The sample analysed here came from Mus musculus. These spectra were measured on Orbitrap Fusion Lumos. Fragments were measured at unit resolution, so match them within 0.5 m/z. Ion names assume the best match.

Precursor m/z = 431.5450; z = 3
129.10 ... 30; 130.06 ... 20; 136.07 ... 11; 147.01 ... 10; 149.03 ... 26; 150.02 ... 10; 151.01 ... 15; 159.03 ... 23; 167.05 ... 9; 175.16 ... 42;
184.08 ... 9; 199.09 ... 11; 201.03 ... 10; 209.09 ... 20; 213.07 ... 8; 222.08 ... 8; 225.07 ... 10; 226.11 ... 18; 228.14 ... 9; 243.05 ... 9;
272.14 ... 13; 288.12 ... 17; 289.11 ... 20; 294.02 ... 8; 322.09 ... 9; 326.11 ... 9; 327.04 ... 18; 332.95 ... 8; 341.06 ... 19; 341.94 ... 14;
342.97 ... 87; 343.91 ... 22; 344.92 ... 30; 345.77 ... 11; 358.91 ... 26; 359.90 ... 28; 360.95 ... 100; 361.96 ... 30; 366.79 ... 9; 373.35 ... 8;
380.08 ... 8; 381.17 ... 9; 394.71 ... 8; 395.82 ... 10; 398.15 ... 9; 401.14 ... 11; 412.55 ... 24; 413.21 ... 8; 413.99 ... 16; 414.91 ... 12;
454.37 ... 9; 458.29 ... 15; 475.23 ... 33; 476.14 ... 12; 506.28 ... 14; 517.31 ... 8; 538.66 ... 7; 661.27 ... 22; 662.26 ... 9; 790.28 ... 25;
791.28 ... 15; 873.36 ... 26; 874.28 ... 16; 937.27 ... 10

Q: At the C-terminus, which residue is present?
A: R (arginine).

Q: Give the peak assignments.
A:
ion	m/z
immonium W	159.03
y1	175.16
b2	228.14
y2	289.11
y5(2+)	395.82
y3	475.23
y3 iso1	476.14
y4	661.27
y4 iso1	662.26
y5	790.28
y5 iso1	791.28
y6	937.27

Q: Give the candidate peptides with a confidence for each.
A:
1) INKM[+15.9949]EWWNR: 99%